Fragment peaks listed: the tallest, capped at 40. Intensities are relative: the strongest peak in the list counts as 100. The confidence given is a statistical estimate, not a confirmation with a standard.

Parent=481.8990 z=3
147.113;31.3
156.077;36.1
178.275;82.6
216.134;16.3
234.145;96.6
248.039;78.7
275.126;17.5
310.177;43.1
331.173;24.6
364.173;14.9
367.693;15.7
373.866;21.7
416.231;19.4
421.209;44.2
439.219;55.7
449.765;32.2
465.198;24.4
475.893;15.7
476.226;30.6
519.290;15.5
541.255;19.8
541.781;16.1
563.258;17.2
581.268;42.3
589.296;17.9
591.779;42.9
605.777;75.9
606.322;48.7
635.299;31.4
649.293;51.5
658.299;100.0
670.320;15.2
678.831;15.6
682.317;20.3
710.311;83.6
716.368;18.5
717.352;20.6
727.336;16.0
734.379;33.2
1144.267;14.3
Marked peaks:
147.113  y1
216.134  y2-H2O
234.145  y2
331.173  b3
367.693  y6++
475.893  precursor-H2O+++
476.226  precursor-NH3+++
519.290  y4
541.255  b9++
563.258  b5-H2O
581.268  b5
589.296  y5-NH3
605.777  b10++
606.322  y5
649.293  b11++
670.320  y11-NH3++
678.831  y11++
682.317  a6
710.311  b6
716.368  y6-H2O
717.352  y6-NH3
734.379  y6
Best candidate: SSRYSEQSRESK
Match confidence: secure
Calculated mass: 1442.6750 Da
Matched intensity: 51%
Bonds covered: 9 of 11
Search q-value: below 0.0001
Organism: Homo sapiens
Neutral mass: 1442.675 Da
Order not shown by the fragments: S2-R3, Y4-S5

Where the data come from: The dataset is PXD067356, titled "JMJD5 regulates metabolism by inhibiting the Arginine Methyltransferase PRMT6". Organisms in this study: Homo sapiens and Mus musculus. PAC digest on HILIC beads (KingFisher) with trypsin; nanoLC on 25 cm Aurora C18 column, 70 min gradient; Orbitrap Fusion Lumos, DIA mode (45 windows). Experimental condition: genotype: JMJD5 catalytically dead mutant. Proteins were digested with trypsin. MS instrument: Orbitrap Fusion Lumos | fragmentation: HCD.